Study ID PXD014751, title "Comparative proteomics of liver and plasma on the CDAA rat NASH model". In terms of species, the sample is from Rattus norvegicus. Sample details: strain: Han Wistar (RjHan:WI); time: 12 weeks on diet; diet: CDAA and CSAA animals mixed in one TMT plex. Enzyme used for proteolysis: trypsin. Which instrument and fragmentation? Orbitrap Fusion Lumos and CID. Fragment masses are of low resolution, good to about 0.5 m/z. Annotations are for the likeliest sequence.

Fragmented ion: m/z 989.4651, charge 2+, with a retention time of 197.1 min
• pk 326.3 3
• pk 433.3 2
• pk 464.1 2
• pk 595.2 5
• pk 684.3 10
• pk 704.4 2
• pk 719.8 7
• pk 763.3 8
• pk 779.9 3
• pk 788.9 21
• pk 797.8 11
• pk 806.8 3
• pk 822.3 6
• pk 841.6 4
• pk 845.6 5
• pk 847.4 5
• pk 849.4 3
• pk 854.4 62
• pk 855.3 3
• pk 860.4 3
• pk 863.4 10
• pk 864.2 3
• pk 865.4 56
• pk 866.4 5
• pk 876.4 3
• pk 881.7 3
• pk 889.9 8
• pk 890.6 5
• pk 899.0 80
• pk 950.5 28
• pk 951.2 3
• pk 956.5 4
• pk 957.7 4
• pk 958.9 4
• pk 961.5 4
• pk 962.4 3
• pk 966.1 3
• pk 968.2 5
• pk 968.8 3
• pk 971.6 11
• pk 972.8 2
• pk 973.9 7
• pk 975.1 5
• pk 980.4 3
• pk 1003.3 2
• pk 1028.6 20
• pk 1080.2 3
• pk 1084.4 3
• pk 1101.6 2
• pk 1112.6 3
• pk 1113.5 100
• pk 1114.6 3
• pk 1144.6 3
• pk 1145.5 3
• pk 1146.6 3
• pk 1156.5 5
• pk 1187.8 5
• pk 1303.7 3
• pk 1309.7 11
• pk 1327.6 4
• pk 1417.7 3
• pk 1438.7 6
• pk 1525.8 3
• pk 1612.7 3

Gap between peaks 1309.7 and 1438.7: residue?
A residue mass of 129.0, that of glutamate (E), matches the observed gap of 129.0.

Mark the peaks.
y8 = 865.4, y9 +Y = 1028.6, y10 +Q = 1156.5, y11 +F = 1303.7, y12 +N = 1417.7, b5 = 822.3, b6 +Q = 950.5, b7 +Y = 1113.5, b9 +PV = 1309.7, b10 +E = 1438.7, b11 +S = 1525.8, b12 +S = 1612.7, y8-H2O = 847.4, y8 iso1 = 866.4, b7 iso1 = 1114.6

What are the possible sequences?
[+229.1629]-DSENFQYPVESSLAY - 99%

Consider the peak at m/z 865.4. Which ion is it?
Assignment for m/z 865.4: y8, i.e. the last 8 residues (PVESSLAY), charge 1+.

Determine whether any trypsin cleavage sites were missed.
The peptide contains none.

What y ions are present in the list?
y8, y9, y10, y11 and y12.

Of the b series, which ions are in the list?
b5, b6, b7, b9, b10, b11 and b12.